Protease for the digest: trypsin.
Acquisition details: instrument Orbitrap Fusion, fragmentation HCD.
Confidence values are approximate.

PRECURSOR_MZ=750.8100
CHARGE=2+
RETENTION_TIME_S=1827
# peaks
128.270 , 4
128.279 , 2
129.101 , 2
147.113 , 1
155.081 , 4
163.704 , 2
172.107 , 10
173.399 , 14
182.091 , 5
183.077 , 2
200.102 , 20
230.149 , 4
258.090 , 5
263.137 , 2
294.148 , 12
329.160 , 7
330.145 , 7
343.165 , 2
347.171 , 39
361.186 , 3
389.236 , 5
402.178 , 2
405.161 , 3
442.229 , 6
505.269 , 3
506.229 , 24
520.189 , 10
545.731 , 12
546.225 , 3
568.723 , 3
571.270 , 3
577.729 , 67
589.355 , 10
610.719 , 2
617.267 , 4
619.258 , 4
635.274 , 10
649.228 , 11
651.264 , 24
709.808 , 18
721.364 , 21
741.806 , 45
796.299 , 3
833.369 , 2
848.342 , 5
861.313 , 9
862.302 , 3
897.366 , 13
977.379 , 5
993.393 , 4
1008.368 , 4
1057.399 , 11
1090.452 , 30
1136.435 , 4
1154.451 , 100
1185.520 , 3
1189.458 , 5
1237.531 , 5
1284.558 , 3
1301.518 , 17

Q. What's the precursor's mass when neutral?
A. First m/z − 1.00728, then × 2: 1499.605 Da.

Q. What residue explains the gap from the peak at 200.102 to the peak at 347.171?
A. gap=147.069; residue=phenylalanine (F); residue mass=147.068

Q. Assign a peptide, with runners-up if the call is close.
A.
1. QAFPC(+57.02)FDEPDM(+15.99)K (99%)

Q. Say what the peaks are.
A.
y1-H2O: 129.10
y1: 147.11
a2: 172.11
b2-H2O: 182.09
b2-NH3: 183.08
b2: 200.10
y2-CH4SO: 230.15
internal-PC(+57.02): 258.09
y2: 294.15
b3-H2O: 329.16
b3-NH3: 330.15
b3: 347.17
internal-FPC(+57.02): 405.16
y4-CH4SO: 442.23
y4: 506.23
internal-PC(+57.02)FD: 520.19
y9-CH4SO++: 545.73
y9-H2O++: 568.72
y5-CH4SO: 571.27
y9++: 577.73
y5-H2O: 617.27
y5: 635.27
internal-PC(+57.02)FDE: 649.23
y10++: 651.26
precursor-H2O++: 741.81
y7-CH4SO: 833.37
b7-H2O: 848.34
y7: 897.37
b8-H2O: 977.38
y8-CH4SO: 993.39
y8: 1057.40
y9-CH4SO: 1090.45
y9-H2O: 1136.44
y9: 1154.45
b10-H2O: 1189.46
y10: 1301.52